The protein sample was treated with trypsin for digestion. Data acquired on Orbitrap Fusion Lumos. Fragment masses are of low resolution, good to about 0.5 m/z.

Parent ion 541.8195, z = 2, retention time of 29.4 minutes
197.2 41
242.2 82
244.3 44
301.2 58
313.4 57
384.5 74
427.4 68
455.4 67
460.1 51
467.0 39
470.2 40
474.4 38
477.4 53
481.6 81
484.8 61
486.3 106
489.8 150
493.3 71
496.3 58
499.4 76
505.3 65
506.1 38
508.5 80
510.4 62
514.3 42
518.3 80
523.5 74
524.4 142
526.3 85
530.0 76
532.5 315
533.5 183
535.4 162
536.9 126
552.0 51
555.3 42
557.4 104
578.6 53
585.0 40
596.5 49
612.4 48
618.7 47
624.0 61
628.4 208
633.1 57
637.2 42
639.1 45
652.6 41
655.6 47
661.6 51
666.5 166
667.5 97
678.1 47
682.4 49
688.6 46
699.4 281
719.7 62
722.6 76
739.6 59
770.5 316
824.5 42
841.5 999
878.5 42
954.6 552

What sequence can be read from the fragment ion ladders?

The precursor's neutral mass is 1081.624 Da, given m/z 541.8195 and charge 2+.

Reading the y ions from the C-terminus, with water plus a proton (19.018) as the start:
y2 244.3: +225.3 = maybe K/Q + P; order not shown
y3 301.2: +56.9 = G
y5 486.3: +185.1 = maybe A + N, or G + K/Q; order not shown
y6 557.4: +71.1 = A
y7 628.4: +71.0 = A
y8 699.4: +71.0 = A
y9 770.5: +71.1 = A
y10 841.5: +71.0 = A
y11 954.6: +113.1 = L/I
Spacing between the final y ion and MH+: 128.0 = K/Q

Stepping through the b ions from the N-terminus, beginning from a proton (1.007):
b2 242.2: +241.2 = maybe K/Q + L/I; order not shown
b3 313.4: +71.2 = A
b5 455.4: +142.0 = perhaps A + A
b6 526.3: +70.9 = A

These steps get as far as (K/Q)LAAAAA[185.1]G[225.3], leaving the gaps open. Mass does not tell L from I, so L stands for either.

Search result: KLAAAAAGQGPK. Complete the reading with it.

185.1 = GQ (calculated 185.080)
225.3 = PK (calculated 225.148)
Total: 1081.624 Da calculated, 1081.624 Da from the precursor.

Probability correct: 99%
Assigned peaks: 242.2 b2, 244.3 y2, 301.2 y3, 313.4 b3, 427.4 a5, 455.4 b5, 486.3 y5, 526.3 b6, 532.5 p-H2O²⁺, 557.4 y6, 628.4 y7, 682.4 y8-NH3, 699.4 y8, 770.5 y9, 824.5 y10-NH3, 841.5 y10, 954.6 y11